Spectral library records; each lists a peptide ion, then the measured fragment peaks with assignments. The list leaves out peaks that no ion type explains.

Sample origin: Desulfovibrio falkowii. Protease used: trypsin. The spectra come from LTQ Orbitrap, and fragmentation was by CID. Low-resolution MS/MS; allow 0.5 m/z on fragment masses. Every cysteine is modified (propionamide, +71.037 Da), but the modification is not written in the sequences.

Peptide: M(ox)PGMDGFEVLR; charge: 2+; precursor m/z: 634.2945
244.76 31 b2
529.97 44 b5-H2O
548.17 22 b5
625.24 100 precursor-H2O²⁺
663.32 23 y5
834.99 48 y7
966.21 24 y8
1023.60 39 y9
Confidence in the match: 0.90
Also possible: MP(ox)GMDGFEVLR, 0.05

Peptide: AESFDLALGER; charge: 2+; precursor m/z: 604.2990
270.05 48 b3-H2O
361.21 32 y3
545.50 95 y5
595.28 28 precursor-H2O²⁺
1007.47 100 y9
1033.55 28 b10
Confidence in the match: 0.99

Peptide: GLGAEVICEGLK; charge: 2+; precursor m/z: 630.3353
410.06 7 b5-H2O
428.05 30 b5
545.51 20 y10²⁺
602.21 10 y5-H2O or y11²⁺
620.19 66 y5
621.52 23 precursor-H2O²⁺
640.30 43 b7
733.43 100 y6
814.31 13 b8
832.16 43 y7
1000.12 31 b10
1032.52 11 y9
1095.35 6 b11-H2O
1113.43 19 b11
Confidence in the match: 0.99

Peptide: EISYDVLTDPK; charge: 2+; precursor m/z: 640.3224
359.05 38 y3
493.25 49 b4
519.44 38 y9²⁺
573.36 95 y5
631.61 98 precursor-H2O²⁺
672.64 100 y6
787.52 58 y7
950.40 61 y8
1037.60 79 y9
Confidence in the match: 0.99

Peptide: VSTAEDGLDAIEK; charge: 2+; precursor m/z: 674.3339
276.06 15 y2
389.08 13 y3
460.14 20 y4 or a5
572.37 100 y11-H2O²⁺
575.27 26 y5
625.06 20 y12²⁺
665.61 56 precursor-H2O²⁺
755.31 15 b8-H2O
989.49 75 y9
1054.46 20 b11-H2O
1060.85 47 y10
Confidence in the match: 0.99